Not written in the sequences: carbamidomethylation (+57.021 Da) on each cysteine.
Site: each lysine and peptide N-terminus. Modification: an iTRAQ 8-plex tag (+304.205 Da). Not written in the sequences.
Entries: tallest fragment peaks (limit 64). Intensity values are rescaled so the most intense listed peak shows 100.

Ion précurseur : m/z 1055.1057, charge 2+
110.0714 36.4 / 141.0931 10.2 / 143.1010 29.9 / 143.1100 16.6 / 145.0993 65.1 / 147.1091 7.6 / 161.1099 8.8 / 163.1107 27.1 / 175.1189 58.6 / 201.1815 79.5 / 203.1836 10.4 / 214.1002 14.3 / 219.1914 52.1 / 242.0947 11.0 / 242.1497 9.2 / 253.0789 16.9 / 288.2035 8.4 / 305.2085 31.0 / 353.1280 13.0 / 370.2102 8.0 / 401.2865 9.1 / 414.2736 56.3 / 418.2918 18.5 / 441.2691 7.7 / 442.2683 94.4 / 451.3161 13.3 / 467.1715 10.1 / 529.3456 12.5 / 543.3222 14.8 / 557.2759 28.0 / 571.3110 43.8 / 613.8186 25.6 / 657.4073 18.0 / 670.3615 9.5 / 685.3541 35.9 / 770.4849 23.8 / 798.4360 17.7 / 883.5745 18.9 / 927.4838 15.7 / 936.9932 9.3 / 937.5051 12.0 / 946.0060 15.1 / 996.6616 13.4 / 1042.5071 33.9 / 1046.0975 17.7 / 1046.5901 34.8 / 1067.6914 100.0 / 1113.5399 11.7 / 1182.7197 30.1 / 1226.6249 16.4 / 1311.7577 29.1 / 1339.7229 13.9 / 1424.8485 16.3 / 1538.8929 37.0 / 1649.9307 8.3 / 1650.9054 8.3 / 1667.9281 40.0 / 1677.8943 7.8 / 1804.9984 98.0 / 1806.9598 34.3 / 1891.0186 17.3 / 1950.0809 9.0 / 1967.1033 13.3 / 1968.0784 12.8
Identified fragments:
* 175.1189 = y1 +R
* 288.2035 = y2 +L
* 401.2865 = y3 +L
* 529.3456 = y4 +Q
* 657.4073 = y5 +Q
* 770.4849 = y6 +L
* 883.5745 = y7 +L
* 996.6616 = y8 +L
* 1067.6914 = y9 +A
* 1182.7197 = y10 +D
* 1311.7577 = y11 +E
* 1424.8485 = y12 +L
* 1538.8929 = y13 +N
* 1667.9281 = y14 +E
* 442.2683 = b1 +H
* 571.3110 = b2 +E
* 685.3541 = b3 +N
* 798.4360 = b4 +L
* 927.4838 = b5 +E
* 1042.5071 = b6 +D
* 1113.5399 = b7 +A
* 557.2759 = b7^2
* 1226.6249 = b8 +L
* 613.8186 = b8^2
* 1339.7229 = b9 +L
* 670.3615 = b9^2
* 1649.9307 = y14-18
* 1650.9054 = y14-17
* 1804.9984 = b13-17
* 414.2736 = a1
* 543.3222 = a2
* 1046.0975 = precursor-18^2
* 1046.5901 = precursor-17^2
* 242.1497 = int(LQ)
* 370.2102 = int(LQQ)
* 110.0714 = Imm-H
Interpretation: HENLEDALLLQQLLR
Reliability: 99%
Close rivals: -
Mods: only the fixed ones; Chemical formula: C86[13C]7H157N26[15N]O28; Theoretical neutral mass: 2108.1897 Da; Precursor error: +3.4 ppm; Precursor neutral mass: 2108.197 Da

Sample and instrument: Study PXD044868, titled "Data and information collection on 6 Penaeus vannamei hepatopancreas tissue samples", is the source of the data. The sample is from Penaeus vannamei. Protease for the digest: trypsin. Run on Q Exactive HF.